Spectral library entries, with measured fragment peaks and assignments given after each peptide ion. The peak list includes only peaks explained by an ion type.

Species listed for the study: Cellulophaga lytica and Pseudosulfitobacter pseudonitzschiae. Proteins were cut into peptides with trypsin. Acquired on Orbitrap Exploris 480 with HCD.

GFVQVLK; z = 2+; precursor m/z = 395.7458
586.392;81.4 y5, 569.366;1.4 y5-NH3, 487.324;26.3 y4, 470.299;15.9 y4-NH3, 469.314;9.4 y4-H2O,
440.286;3.5 internal VQVL, 432.226;1.8 b4, 367.235;1.8 y6^2, 359.266;17.9 y3, 341.218;3.5 internal QVL,
327.203;21.8 internal VQV, 304.165;3.1 b3, 293.700;4.0 y5^2, 260.197;17.1 y2, 247.145;1.7 internal FV,
242.186;2.3 y2-H2O, 228.134;25.9 internal VQ, 219.149;5.1 internal FV-CO, 213.161;1.4 internal VL, 205.097;21.1 b2,
200.140;2.9 internal VQ-CO, 185.165;1.1 internal VL-CO, 177.102;100.0 a2, 147.113;16.7 y1, 130.086;6.7 y1-NH3,
129.102;7.1 y1-H2O, 120.081;55.5 imm(F), 101.071;1.0 imm(Q)
How sure: 99%

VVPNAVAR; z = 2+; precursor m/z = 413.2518
627.357;100.0 y6, 530.305;35.7 y5, 513.275;5.2 y5-NH3, 416.262;19.2 y4, 345.224;4.7 y3,
314.182;77.1 y6^2, 305.669;14.9 y6-NH3^2, 283.138;3.5 internal PNA, 246.155;10.3 y2, 199.144;13.5 b2,
175.119;15.0 y1, 171.149;43.5 a2
How sure: 99%

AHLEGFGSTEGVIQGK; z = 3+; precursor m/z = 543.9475
882.411;13.5 b9-H2O, 781.362;18.3 b8-H2O, 730.409;30.1 y7, 712.342;28.0 b7, 655.321;18.9 b6,
646.316;100.0 y13-NH3^2, 601.367;75.2 y6, 508.251;18.3 b5, 451.233;9.7 b4, 445.278;36.7 y4,
332.193;19.6 y3, 322.187;12.6 b3, 315.167;15.3 y3-NH3, 209.103;29.5 b2, 204.134;21.5 y2,
147.113;20.0 y1, 129.102;64.5 y1-H2O, 120.081;39.4 imm(F), 110.071;9.2 imm(H), 102.055;18.7 imm(E)
How sure: 99%